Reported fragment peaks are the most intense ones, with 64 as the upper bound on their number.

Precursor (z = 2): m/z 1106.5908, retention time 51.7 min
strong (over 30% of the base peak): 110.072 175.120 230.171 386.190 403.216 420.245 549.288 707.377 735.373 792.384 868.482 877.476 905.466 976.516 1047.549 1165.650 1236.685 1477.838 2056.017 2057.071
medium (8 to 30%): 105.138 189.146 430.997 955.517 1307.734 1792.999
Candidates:
- (tmtpro)-DEWGLAAPISPGPLTPMR (probable)
Modified residues: a TMTpro tag on the N-terminus; Molecular formula: C94[13C]7H159N23[15N]2O28S; Precursor error: -0.6 ppm; Share of listed intensity explained: 78%; Cleavages seen: 11 of 17; Protein's organism: Mus musculus; Residues the ladder does not order: P8-I9, P11-T15, P16-M17
Fragment ions: 175.120: y1, 403.216: y3, 868.482: y8, 955.517: y9, 1165.650: y11, 1236.685: y12, 1307.734: y13, 1477.838: y15, 420.245: b1, 549.288: b2, 735.373: b3, 792.384: b4, 905.466: b5, 976.516: b6, 1047.549: b7, 386.190: y3-NH3, 707.377: a3, 877.476: a5

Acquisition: The sample comes from Mus musculus. Experimental condition: material: medial prefrontal cortex. Enzyme used for proteolysis: trypsin. Spectra were acquired on Orbitrap Fusion Lumos.